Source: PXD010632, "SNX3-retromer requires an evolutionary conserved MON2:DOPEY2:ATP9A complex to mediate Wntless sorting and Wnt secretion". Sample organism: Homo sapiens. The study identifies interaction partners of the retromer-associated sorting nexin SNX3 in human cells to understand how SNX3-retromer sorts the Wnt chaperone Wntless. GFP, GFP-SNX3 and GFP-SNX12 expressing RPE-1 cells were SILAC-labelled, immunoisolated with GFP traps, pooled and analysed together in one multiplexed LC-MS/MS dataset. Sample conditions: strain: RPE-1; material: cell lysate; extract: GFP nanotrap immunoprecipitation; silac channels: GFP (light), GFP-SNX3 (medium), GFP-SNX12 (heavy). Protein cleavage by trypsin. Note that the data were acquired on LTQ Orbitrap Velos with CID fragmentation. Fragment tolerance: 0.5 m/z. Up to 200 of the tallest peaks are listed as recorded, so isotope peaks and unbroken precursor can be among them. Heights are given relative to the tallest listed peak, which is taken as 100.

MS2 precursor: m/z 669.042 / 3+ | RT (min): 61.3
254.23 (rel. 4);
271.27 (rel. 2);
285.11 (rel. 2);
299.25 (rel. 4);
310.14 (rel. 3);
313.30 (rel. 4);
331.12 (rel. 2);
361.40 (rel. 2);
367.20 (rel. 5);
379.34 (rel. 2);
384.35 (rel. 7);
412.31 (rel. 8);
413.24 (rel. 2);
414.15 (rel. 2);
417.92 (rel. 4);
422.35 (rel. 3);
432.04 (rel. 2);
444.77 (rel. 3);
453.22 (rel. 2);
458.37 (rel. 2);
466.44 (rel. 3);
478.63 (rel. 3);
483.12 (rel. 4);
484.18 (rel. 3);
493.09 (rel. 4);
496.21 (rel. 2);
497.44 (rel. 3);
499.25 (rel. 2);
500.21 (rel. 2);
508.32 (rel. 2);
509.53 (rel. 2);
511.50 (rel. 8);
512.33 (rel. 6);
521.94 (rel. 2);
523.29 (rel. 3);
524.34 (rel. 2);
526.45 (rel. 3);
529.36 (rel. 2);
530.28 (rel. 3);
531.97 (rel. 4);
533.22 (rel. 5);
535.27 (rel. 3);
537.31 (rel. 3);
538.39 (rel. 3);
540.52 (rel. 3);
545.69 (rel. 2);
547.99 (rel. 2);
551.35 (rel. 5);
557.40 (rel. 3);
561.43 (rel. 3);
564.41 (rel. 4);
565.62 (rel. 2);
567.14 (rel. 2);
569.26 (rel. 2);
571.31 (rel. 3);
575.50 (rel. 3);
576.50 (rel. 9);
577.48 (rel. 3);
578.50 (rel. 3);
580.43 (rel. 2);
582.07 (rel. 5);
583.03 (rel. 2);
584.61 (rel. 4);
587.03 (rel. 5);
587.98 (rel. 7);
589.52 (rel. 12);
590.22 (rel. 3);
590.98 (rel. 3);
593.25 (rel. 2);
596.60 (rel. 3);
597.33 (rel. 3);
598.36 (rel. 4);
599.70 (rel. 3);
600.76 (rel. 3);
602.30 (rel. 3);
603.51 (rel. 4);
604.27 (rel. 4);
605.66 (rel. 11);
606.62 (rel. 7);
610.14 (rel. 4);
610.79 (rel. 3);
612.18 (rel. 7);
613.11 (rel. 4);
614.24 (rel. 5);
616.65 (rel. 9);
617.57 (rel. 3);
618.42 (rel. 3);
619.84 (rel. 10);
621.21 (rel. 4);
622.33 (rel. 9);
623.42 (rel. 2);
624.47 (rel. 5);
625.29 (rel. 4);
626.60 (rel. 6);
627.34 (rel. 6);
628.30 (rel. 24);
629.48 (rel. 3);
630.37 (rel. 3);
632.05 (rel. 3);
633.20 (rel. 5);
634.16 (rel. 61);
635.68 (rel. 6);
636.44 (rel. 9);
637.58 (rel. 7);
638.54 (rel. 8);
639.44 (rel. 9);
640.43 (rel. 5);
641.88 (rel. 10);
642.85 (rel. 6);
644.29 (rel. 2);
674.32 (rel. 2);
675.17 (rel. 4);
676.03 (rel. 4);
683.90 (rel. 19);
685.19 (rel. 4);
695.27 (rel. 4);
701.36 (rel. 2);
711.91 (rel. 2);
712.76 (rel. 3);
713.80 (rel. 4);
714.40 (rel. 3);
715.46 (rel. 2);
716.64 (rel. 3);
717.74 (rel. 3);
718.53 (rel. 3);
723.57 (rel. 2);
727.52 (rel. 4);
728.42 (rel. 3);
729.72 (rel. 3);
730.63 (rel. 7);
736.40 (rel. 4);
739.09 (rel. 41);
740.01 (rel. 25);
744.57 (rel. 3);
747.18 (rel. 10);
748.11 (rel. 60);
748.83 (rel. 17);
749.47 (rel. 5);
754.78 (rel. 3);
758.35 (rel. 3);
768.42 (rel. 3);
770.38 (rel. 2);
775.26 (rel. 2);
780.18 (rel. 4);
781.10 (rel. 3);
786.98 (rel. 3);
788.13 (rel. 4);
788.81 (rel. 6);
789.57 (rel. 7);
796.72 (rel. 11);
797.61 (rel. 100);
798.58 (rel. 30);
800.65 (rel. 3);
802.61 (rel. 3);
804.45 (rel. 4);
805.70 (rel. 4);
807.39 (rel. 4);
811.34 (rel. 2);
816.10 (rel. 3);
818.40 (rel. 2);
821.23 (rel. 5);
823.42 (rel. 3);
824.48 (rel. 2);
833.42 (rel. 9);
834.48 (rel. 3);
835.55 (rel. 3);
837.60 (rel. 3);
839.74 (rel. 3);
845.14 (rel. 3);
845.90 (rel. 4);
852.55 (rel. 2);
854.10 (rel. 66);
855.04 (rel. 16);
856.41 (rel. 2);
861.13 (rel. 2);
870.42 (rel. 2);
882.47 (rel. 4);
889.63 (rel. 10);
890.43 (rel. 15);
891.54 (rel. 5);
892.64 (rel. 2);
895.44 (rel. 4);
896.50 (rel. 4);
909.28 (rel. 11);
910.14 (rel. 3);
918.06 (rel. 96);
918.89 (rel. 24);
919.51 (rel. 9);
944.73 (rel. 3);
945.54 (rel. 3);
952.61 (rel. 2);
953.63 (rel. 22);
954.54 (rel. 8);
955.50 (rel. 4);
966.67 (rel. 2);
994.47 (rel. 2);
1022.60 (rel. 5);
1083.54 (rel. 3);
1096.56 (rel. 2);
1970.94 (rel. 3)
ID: VAGALVQNTEK(+4)GPNAEQLR(+6)
Confidence: 0.99
Modified residues: a SILAC label on K11 and a heavy SILAC label on R19
Calculated mass: 2004.0997 Da
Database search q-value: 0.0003
Neutral mass: 2004.104 Da
Annotated peaks:
797.61: y14²⁺
918.06: y17²⁺
854.10: y15²⁺
748.11: y13²⁺
739.09: y13-H2O²⁺
953.63: y18²⁺
890.43: y8
909.28: y17-H2O²⁺ or y17-NH3²⁺
889.63: y16²⁺
639.44: b7
622.33: y5
833.42: y7
576.50: y10²⁺
636.44: y18³⁺
511.50: b6 or y9²⁺
412.31: b5
640.43: b7+i
551.35: y4
891.54: y8+i
1022.60: y9
299.25: b4
422.35: y3
834.48: y7+i
413.24: b5+i
623.42: y5+i